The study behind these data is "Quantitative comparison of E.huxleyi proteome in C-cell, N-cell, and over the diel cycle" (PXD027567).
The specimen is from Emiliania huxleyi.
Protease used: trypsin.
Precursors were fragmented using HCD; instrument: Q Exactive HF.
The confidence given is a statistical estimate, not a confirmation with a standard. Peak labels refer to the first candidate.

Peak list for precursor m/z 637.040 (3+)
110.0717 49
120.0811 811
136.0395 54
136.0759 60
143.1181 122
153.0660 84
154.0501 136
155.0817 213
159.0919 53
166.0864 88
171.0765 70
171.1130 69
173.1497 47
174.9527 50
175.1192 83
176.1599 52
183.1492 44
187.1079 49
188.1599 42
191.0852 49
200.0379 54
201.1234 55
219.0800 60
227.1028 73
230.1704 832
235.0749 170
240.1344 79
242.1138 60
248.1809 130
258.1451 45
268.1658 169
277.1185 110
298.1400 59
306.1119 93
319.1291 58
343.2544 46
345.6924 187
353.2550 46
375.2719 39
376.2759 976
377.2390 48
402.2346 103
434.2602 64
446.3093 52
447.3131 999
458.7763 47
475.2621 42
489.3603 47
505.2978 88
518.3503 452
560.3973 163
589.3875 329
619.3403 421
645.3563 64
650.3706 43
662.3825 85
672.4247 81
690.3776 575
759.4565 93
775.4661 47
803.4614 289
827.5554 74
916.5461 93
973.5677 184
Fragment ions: y2 (447.31), y1 (376.28), intact tag (230.17), immonium F (120.08), b5 (690.38), y3 (518.35), b4 (619.34), y4 (589.39), b6 (803.46), b8 (973.57), internal SM(+15.99) (235.07), internal LG-CO (143.12), y6-CH4SO (759.46), internal SM(+15.99)A (306.11), b7 (916.55), b3 (505.30), a5 (662.38), y5-CH4SO (672.42), internal GIS-H2O (240.13), internal LG (171.11), b2 (434.26), internal M(+15.99)A (219.08), internal IS (201.12), internal M(+15.99)A-CO (191.09), b1 (377.24), a6 (775.47), internal GIS (258.15)
Putative peptide: (+229.16)-FGANAILGISM(+15.99)AAAK(+229.16), 0.99
Share of listed intensity explained: 72%; Cleavages seen: 12 of 14; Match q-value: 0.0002; Protein's organism: Emiliania huxleyi